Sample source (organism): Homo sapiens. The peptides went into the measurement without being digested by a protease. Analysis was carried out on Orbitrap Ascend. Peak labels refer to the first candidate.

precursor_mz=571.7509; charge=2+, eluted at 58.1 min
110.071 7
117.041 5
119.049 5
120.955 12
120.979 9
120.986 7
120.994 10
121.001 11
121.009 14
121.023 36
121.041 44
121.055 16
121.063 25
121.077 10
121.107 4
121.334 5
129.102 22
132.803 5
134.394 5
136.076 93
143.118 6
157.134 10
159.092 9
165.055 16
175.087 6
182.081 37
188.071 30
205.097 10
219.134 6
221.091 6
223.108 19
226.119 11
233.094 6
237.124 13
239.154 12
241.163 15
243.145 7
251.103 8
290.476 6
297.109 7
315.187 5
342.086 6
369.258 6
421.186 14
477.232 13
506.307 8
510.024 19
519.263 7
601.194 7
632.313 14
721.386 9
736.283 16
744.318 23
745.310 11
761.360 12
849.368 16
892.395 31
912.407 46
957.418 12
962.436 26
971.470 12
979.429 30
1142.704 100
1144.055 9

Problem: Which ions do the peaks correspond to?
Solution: 205.10 = y1; 632.31 = y5; 761.36 = y6; 892.40 = y7; 979.43 = y8; 251.10 = b2; 744.32 = y6-NH3; 233.09 = b2-H2O; 223.11 = a2; 136.08 = immonium Y; 159.09 = immonium W

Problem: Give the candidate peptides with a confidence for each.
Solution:
* YSMENANKW: 99%

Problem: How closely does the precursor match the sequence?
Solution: Against the calculated m/z of 571.7504, the error is +0.9 ppm.

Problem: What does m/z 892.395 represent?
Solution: Identity of m/z 892.395: y7 - the last 7 residues (MENANKW), charge 1+.

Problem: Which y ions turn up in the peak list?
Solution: y1, y5, y6, y7 and y8.

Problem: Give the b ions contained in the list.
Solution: b2.